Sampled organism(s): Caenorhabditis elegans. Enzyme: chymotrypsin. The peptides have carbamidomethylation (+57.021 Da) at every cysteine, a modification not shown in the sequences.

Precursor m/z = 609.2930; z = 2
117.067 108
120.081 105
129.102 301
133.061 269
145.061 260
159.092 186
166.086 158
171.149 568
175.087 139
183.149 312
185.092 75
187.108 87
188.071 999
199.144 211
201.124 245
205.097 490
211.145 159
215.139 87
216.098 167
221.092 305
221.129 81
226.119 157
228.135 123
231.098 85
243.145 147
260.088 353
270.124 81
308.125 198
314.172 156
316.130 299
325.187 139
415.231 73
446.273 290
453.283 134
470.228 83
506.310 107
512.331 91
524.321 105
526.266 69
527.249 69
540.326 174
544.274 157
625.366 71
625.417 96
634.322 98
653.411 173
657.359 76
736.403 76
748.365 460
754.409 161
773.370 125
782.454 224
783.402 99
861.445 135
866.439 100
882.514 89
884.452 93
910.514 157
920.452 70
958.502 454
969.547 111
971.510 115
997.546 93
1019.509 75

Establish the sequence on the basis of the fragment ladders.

Since the precursor at m/z 609.2930 has charge 2+, its neutral mass is 1216.571 Da.

y series, C-terminal end first, starting from the mass of water plus a proton (19.018):
y1 205.097: +186.079 = W
y? 634.322: +429.225 = a gap of unknown composition
y? 748.365: +114.043 = N
y? 861.445: +113.080 = L/I
y? 958.502: +97.057 = P
Spacing between the final y ion and MH+: 259.08 = a gap of unknown composition

b ions: N-terminus first, starting mass one proton (1.007):
b2 145.061: +144.054 = tentatively G + S, order unknown
b3 260.088: +115.027 = D
b5 470.228: +210.140 = tentatively L/I + P, order unknown
b? 783.402: +313.174 = a gap of unknown composition
b? 884.452: +101.050 = T
Gap between the last b ion and the whole peptide (MH+, less water): 315.12 = tentatively E + W, order unknown

Given the precursor mass, the b ion at 783.402 and the y ion at 634.322 break bonds that are 199.14 apart: tentatively A + K, order unknown
Given the precursor mass, the b ion at 884.452 and the y ion at 205.097 break bonds that are 129.04 apart: E

The steps fix [144.054 Da]DPLN[199.14 Da]TEW, where a mass stands for residues that they leave open. Read L as L or I.

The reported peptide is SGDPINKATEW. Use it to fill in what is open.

144.054 Da is SG, whose residues add up to 144.053.
199.14 Da is KA, whose residues add up to 199.132.
Whole peptide: calculated 1216.572 Da, measured 1216.571.

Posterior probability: 99%
Matched peaks: y1 205.097; y5 634.322; y6 748.365; y7 861.445; y8 958.502; b2 145.061; b3 260.088; b5 470.228; b8 783.402; b9 884.452; y2-18 316.130; b9-18 866.439; a2 117.067; internal PIN 325.187; internal NKAT 415.231; internal PINK 453.283; internal PINKA 524.321; internal PINKAT 625.366; imm. W 159.092